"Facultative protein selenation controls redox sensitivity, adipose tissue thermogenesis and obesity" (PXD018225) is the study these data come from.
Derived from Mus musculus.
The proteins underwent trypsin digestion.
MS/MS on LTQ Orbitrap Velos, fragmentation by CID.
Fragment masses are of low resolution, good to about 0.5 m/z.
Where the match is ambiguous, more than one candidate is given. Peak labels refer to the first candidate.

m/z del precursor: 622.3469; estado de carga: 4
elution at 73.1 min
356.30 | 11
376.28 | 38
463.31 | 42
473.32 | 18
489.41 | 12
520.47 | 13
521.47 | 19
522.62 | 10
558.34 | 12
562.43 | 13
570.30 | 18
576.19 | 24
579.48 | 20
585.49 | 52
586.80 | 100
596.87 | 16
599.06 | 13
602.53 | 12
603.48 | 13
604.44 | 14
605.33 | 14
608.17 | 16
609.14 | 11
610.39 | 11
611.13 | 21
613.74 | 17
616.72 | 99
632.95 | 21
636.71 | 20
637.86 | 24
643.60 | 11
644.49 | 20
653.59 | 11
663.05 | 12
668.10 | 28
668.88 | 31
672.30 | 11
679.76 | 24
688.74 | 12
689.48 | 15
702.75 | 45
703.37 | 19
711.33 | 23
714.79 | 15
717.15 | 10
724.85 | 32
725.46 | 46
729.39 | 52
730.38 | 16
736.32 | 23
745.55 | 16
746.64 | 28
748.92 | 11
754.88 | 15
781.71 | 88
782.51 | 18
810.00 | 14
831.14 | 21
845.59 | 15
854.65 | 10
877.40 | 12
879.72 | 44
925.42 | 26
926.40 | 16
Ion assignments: {"y4": 473.32, "b13³⁺": 585.49, "y15³⁺": 586.80, "y10²⁺": 632.95, "b4-H2O": 711.33, "y12²⁺": 724.85, "b4": 729.39, "b4 iso1": 730.38, "b11²⁺": 748.92, "y13²⁺": 781.71, "y14²⁺": 831.14, "b13²⁺": 877.40, "y15²⁺": 879.72, "b6": 925.42, "b6 iso1": 926.40}
Assignment: [TMT6plex]-LC[Nethylmaleimide]ASPVLLAHHEQLFQVAR, confident
Modified residues: a TMT 6/10/11-plex tag on the N-terminus and N-ethylmaleimide on C2
Chemical formula: C110[13C]4H181N30[15N]O29S
Monoisotopic mass: 2485.3467 Da
Error: +4.7 ppm
Bond coverage: 8 of 18
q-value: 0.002
Species: Mus musculus
Residues whose order the peaks leave open: L1-S4, L8-A9, E12-Q13, L14-F15, Q16-R19